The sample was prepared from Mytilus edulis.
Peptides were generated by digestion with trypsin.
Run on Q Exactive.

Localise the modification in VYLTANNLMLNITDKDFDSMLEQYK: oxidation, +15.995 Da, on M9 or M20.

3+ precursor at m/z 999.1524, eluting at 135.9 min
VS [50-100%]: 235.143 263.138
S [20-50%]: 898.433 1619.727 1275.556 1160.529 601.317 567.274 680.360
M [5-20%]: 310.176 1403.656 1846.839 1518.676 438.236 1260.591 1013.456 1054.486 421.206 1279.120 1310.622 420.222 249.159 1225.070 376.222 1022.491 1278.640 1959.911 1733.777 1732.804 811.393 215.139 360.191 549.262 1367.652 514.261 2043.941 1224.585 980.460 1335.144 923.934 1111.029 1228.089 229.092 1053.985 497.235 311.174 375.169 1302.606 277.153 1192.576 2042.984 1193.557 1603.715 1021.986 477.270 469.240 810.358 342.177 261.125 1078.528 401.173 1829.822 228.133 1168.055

M9 accounts for y7 at 898.433, y10 at 1275.556 and y13 at 1619.727, which M20 cannot do. The modified site is M9, giving VYLTANNLM(ox)LNITDKDFDSMLEQYK.

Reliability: 0.99
What each peak is: {"a2": 235.143, "b2": 263.138, "y7": 898.433, "y13": 1619.727, "y10": 1275.556, "y9": 1160.529, "y4": 567.274, "y5": 680.360, "y2": 310.176, "y11": 1403.656, "y15": 1846.839, "y12": 1518.676, "y3": 438.236, "y8": 1013.456, "y17(2+) 13C": 1054.486, "y3-17": 421.206, "y22(2+)": 1310.622, "y3-18": 420.222, "YL-28 internal": 249.159, "b3": 376.222, "y17-64(2+) 13C": 1022.491, "y16": 1959.911, "y14": 1732.804, "y6": 811.393, "LT internal": 215.139, "y4-18": 549.262, "y20(2+)": 1224.585, "y16(2+)": 980.460, "b23-17(2+)": 1335.144, "y15(2+)": 923.934, "NN internal": 229.092, "y17(2+)": 1053.985, "NLM(ox) internal": 375.169, "YL internal": 277.153, "y20-64(2+)": 1192.576, "y17-64(2+)": 1021.986, "b4": 477.270, "y13(2+)": 810.358, "NNL internal": 342.177, "LM(ox) internal": 261.125, "y15-17": 1829.822, "NL internal": 228.133}